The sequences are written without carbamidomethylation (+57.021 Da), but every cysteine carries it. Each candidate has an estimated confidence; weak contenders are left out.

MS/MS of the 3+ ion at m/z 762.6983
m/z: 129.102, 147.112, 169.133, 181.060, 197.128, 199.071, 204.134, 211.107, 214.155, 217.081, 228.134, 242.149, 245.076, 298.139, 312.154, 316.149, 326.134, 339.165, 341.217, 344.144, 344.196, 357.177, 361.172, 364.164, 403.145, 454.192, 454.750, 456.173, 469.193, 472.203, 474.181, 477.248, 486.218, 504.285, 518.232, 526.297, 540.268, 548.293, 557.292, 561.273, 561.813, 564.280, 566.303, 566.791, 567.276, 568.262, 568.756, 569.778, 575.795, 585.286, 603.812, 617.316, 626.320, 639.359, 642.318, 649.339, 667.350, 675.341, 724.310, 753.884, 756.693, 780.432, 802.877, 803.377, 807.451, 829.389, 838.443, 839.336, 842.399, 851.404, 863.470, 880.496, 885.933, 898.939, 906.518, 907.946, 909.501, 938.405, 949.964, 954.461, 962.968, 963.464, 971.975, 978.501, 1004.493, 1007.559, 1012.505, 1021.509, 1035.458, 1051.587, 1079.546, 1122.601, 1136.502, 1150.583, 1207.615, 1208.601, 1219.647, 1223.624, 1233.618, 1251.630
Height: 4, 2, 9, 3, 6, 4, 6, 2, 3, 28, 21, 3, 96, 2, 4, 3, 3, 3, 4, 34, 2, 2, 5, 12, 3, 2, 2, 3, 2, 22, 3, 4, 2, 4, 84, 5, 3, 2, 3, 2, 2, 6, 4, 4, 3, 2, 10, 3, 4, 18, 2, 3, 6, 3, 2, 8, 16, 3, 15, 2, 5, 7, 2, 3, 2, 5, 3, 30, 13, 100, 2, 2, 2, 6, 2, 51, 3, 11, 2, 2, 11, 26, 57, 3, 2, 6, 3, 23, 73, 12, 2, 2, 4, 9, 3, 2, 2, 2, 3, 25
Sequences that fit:
1. DEVQLPRGPSATPVDCSLCGK [firm]
Modifications: only the fixed ones
Calculated monoisotopic mass: 2285.0780 Da
Precursor mass error: -2.2 ppm
Neutral mass: 2285.073 Da
Peak labels:
| m/z | ion |
|---|---|
| 147.112 | y1 |
| 204.134 | y2 |
| 364.164 | y3 |
| 477.248 | y4 |
| 564.280 | y5 |
| 724.310 | y6 |
| 839.336 | y7 |
| 938.405 | y8 |
| 1035.458 | y9 |
| 518.232 | y9^2+ |
| 1136.502 | y10 |
| 568.756 | y10^2+ |
| 802.877 | y15^2+ |
| 851.404 | y16^2+ |
| 907.946 | y17^2+ |
| 971.975 | y18^2+ |
| 1021.509 | y19^2+ |
| 245.076 | b2 |
| 344.144 | b3 |
| 472.203 | b4 |
| 585.286 | b5 |
| 838.443 | b7 |
| 1079.546 | b10 |
| 1150.583 | b11 |
| 575.795 | b11^2+ |
| 1251.630 | b12 |
| 626.320 | b12^2+ |
| 129.102 | y1-18 |
| 842.399 | y16-18^2+ |
| 898.939 | y17-18^2+ |
| 962.968 | y18-18^2+ |
| 963.464 | y18-17^2+ |
| 1012.505 | y19-18^2+ |
| 326.134 | b3-18 |
| 454.192 | b4-18 |
| 567.276 | b5-18 |
| 568.262 | b5-17 |
| 566.791 | b11-18^2+ |
| 1233.618 | b12-18 |
| 617.316 | b12-18^2+ |
| 217.081 | a2 |
| 316.149 | a3 |
| 557.292 | a5 |
| 756.693 | p-18^3+ |
| 169.133 | int PV-28 |
| 197.128 | int PV |
| 214.155 | int QL-28 |
| 228.134 | int VQ |
| 242.149 | int QL |
| 312.154 | int PVD |
| 339.165 | int EVQ-18 |
| 341.217 | int VQL |
| 357.177 | int EVQ |
| 566.303 | int PRGPSA |
| 803.377 | y15^2+ M+1 |

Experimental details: Experimental condition: run type: standard. Fragmentation type: HCD. Source: synthetic peptides.